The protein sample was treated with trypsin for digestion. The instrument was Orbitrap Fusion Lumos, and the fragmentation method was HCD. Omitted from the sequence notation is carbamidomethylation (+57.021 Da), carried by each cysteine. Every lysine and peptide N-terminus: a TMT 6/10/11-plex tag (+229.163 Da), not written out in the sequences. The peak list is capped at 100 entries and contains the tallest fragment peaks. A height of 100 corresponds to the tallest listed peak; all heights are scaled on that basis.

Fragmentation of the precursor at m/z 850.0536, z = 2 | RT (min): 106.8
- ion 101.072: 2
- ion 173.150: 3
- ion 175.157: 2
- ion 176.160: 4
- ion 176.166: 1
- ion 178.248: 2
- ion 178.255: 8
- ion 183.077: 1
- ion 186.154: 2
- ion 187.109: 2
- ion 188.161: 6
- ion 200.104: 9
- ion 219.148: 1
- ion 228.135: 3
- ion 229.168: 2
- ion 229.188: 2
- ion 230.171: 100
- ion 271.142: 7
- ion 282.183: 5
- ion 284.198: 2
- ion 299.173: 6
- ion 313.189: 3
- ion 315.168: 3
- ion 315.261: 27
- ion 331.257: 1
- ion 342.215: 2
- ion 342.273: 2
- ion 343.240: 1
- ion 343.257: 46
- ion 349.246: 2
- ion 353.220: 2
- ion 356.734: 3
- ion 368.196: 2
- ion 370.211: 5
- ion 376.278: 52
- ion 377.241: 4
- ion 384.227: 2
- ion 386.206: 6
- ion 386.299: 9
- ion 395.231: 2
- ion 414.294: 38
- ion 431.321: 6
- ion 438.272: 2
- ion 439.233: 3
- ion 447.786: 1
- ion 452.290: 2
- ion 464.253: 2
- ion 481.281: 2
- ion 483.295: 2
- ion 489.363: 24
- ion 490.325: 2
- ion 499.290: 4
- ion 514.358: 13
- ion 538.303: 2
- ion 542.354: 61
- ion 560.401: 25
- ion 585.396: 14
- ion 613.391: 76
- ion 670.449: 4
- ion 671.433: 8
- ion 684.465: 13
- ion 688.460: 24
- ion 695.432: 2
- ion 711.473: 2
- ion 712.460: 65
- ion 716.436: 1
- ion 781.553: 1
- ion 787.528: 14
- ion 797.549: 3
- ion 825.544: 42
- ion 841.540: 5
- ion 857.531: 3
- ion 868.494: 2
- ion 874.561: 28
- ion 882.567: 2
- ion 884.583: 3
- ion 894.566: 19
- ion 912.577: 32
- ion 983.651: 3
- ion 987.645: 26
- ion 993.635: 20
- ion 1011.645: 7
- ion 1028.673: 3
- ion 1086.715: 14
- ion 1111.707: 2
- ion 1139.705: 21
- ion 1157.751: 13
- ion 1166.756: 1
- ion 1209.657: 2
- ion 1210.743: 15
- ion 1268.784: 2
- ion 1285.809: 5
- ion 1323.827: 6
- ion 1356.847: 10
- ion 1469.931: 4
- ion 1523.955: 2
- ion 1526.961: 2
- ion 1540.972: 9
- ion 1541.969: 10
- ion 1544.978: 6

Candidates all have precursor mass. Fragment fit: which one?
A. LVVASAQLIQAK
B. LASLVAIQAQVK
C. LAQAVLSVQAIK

Best fit: C

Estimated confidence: 0.99
Peak annotations:
intact tag: 230.171
b4: 613.391
b5: 712.460
b3: 542.354
y1: 376.278
b1: 343.257
b6: 825.544
b2: 414.294
b7: 912.577
y6: 874.561
a1: 315.261
y7: 987.645
y3: 560.401
y4: 688.460
y2: 489.363
b9: 1139.705
b8-H2O: 993.635
b7-H2O: 894.566
b10: 1210.743
y5: 787.528
a4: 585.396
y8: 1086.715
y9: 1157.751
a3: 514.358
a5: 684.465
y11: 1356.847
a2: 386.299
internal AQ: 200.104
y4-NH3: 671.433
internal AQA: 271.142
b8: 1011.645
internal SVQA: 386.206
b11: 1323.827
internal QAV: 299.173
y10: 1285.809
p-NH3^2+: 841.540
internal AQAV: 370.211
y4-H2O: 670.449
internal SVQ: 315.168
internal QAI: 313.189
a7: 884.583
a8: 983.651
a6: 797.549
internal VQ: 228.135
y6-NH3: 857.531
y10-NH3: 1268.784
a9: 1111.707
internal AVL: 284.198
immonium Q: 101.072
b5-NH3: 695.432
internal SV: 187.109